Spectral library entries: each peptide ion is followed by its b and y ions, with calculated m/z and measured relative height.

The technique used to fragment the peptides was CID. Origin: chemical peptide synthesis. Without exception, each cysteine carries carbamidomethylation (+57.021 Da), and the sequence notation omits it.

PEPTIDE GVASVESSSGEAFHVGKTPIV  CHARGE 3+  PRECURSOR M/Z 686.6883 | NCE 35
228.134 | 1% (b3)
315.166 | 2% (b4)
328.223 | 1% (y3)
414.235 | 4% (b5)
425.761 | 2% (y8++)
499.295 | 1% (y9++)
534.814 | 2% (y10++)
543.277 | 3% (b6)
599.335 | 3% (y11++)
614.387 | 3% (y6)
627.846 | 9% (y12++)
630.309 | 4% (b7)
671.362 | 4% (y13++)
713.456 | 1% (y7)
714.878 | 21% (y14++)
717.341 | 2% (b8)
758.394 | 38% (y15++)
804.373 | 4% (b9)
815.397 | 4% (b17++)
822.915 | 100% (y16++)
872.449 | 26% (y17++)
915.965 | 32% (y18++)
951.484 | 25% (y19++)
970.989 | 5% (b20++)
990.437 | 1% (b11)

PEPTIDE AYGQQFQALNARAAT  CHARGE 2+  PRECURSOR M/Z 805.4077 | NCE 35
235.108 | 1% (b2)
418.241 | 16% (y4)
420.188 | 5% (b4)
458.254 | 2% (y9++)
489.278 | 21% (y5)
531.788 | 5% (y10++)
548.246 | 10% (b5)
603.321 | 41% (y6)
659.847 | 4% (y12++)
674.841 | 19% (b12++)
688.357 | 18% (y13++)
695.315 | 12% (b6)
710.360 | 25% (b13++)
716.405 | 21% (y7)
745.879 | 100% (b14++)
769.889 | 4% (y14++)
787.442 | 45% (y8)
823.373 | 10% (b7)
894.410 | 12% (b8)
915.501 | 23% (y9)
1007.495 | 24% (b9)
1062.569 | 26% (y10)
1121.537 | 12% (b10)
1190.628 | 14% (y11)
1192.575 | 15% (b11)
1348.676 | 3% (b12)
1375.708 | 2% (y13)

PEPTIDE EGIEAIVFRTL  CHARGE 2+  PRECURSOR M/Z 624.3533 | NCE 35
187.071 | 2% (b2)
233.150 | 21% (y2)
300.155 | 6% (b3)
389.251 | 37% (y3)
429.198 | 8% (b4)
474.779 | 2% (y8++)
500.235 | 17% (b5)
508.282 | 28% (b9++)
531.321 | 5% (y9++)
536.319 | 86% (y4)
558.806 | 82% (b10++)
559.832 | 19% (y10++)
613.319 | 27% (b6)
635.388 | 100% (y5)
712.388 | 31% (b7)
748.472 | 47% (y6)
819.509 | 22% (y7)
859.456 | 18% (b8)
948.551 | 18% (y8)
1015.557 | 51% (b9)
1116.605 | 4% (b10)
1118.657 | 2% (y10)

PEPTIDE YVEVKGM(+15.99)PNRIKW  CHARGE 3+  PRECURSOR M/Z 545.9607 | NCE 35
205.097 | 3% (y1)
263.139 | 8% (b2)
333.192 | 1% (y2)
392.182 | 3% (b3)
407.240 | 1% (y6++)
491.250 | 4% (b4)
509.269 | 8% (y8++)
573.316 | 6% (y9++)
622.850 | 19% (y10++)
652.345 | 2% (b11++)
676.366 | 4% (b6)
687.372 | 100% (y11++)
716.420 | 26% (y5)
736.906 | 9% (y12++)
813.473 | 4% (y6)
1017.530 | 1% (y8)

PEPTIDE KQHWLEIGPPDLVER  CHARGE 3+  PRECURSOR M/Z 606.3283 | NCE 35
257.161 | 1% (b2)
304.162 | 3% (y2)
347.195 | 6% (b5++)
364.701 | 5% (y6++)
394.220 | 6% (b3)
403.230 | 8% (y3)
411.716 | 23% (b6++)
413.227 | 100% (y7++)
441.738 | 15% (y8++)
468.259 | 53% (b7++)
496.769 | 72% (b8++)
498.280 | 14% (y9++)
516.314 | 9% (y4)
545.296 | 26% (b9++)
562.801 | 3% (y10++)
580.299 | 7% (b4)
593.822 | 4% (b10++)
619.343 | 2% (y11++)
631.341 | 6% (y5)
651.336 | 6% (b11++)
693.383 | 10% (b5)
707.878 | 4% (b12++)
712.383 | 5% (y12++)
728.394 | 50% (y6)
757.412 | 4% (b13++)
780.912 | 6% (y13++)
822.426 | 21% (b6)
825.446 | 60% (y7)
844.941 | 2% (y14++)
882.468 | 46% (y8)
935.510 | 21% (b7)
992.531 | 32% (b8)
995.552 | 10% (y9)
1124.595 | 3% (y10)

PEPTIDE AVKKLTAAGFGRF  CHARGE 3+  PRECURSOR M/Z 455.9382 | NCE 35
171.113 | 11% (b2)
263.642 | 8% (y4++)
292.153 | 4% (y5++)
299.208 | 1% (b3)
321.221 | 2% (b6++)
327.672 | 6% (y6++)
356.739 | 8% (b7++)
363.190 | 3% (y7++)
379.209 | 35% (y3)
392.258 | 11% (b8++)
413.714 | 4% (y8++)
420.769 | 5% (b9++)
427.303 | 7% (b4)
494.303 | 5% (b10++)
522.814 | 2% (b11++)
526.277 | 30% (y4)
534.303 | 11% (y10++)
540.387 | 13% (b5)
583.299 | 83% (y5)
598.351 | 100% (y11++)
600.864 | 3% (b12++)
641.434 | 6% (b6)
647.885 | 3% (y12++)
654.336 | 28% (y6)
712.472 | 10% (b7)
725.373 | 6% (y7)
783.509 | 3% (b8)
826.421 | 1% (y8)
840.530 | 2% (b9)

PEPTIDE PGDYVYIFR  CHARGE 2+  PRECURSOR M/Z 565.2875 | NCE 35
175.119 | 3% (y1)
270.108 | 38% (b3)
322.187 | 17% (y2)
430.737 | 2% (y6++)
433.172 | 29% (b4)
435.271 | 22% (y3)
488.250 | 2% (y7++)
516.761 | 2% (y8++)
532.240 | 39% (b5)
598.335 | 100% (y4)
695.304 | 10% (b6)
697.403 | 54% (y5)
808.388 | 8% (b7)
860.466 | 28% (y6)
955.456 | 3% (b8)
975.493 | 27% (y7)
1032.515 | 30% (y8)

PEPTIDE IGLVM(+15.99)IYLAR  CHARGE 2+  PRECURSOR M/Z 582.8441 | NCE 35
171.113 | 2% (b2)
175.119 | 3% (y1)
246.156 | 11% (y2)
284.197 | 18% (b3)
359.240 | 22% (y3)
383.265 | 9% (b4)
391.715 | 7% (y6++)
441.249 | 23% (y7++)
497.791 | 29% (y8++)
522.303 | 49% (y4)
526.302 | 10% (y9++)
530.301 | 15% (b5)
635.388 | 45% (y5)
643.385 | 14% (b6)
782.423 | 100% (y6)
806.448 | 13% (b7)
881.491 | 40% (y7)
919.532 | 9% (b8)
990.569 | 5% (b9)
994.575 | 5% (y8)
1051.597 | 13% (y9)

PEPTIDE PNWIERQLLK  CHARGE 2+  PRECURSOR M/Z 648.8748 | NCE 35
212.103 | 17% (b2)
260.197 | 15% (y2)
373.281 | 6% (y3)
398.182 | 30% (b3)
462.738 | 27% (b7++)
501.340 | 8% (y4)
511.266 | 18% (b4)
519.280 | 53% (b8++)
543.327 | 32% (y8++)
575.822 | 19% (b9++)
600.348 | 27% (y9++)
640.309 | 100% (b5)
657.441 | 34% (y5)
786.483 | 36% (y6)
796.410 | 17% (b6)
899.567 | 36% (y7)
924.469 | 16% (b7)
1037.553 | 69% (b8)
1085.647 | 33% (y8)
1150.637 | 85% (b9)
1199.690 | 5% (y9)